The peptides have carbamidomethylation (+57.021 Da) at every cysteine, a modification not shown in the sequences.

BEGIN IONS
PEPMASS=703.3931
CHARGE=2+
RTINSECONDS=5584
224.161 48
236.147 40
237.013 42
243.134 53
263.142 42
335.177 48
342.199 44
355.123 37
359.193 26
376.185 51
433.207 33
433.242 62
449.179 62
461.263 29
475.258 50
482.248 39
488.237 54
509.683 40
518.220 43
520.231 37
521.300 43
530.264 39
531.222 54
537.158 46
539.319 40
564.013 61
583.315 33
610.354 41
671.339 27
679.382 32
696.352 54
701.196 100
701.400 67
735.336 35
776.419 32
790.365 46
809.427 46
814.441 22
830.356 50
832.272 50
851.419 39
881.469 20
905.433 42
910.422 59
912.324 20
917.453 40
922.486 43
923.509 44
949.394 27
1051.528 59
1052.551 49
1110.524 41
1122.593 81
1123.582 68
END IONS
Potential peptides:
1. GILAEILDFVMGK (very likely)
Modifications: none; Chemical formula: C65H108N14O18S; Theoretical neutral mass: 1404.7687 Da; Error: +2.1 ppm; Observed mass: 1404.772 Da; Order taken from the database: G1-L3, A4-I6, L7-V10, M11-K13
Interpreted peaks: y3 335.177; y7 809.427; y10 1122.593

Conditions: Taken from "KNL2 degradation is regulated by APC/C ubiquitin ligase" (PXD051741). Source species: Arabidopsis thaliana. Sample details: extract: IgG bead affinity purification, in-gel tryptic digest. The enzyme used for digestion was trypsin. The peptides were measured on maXis.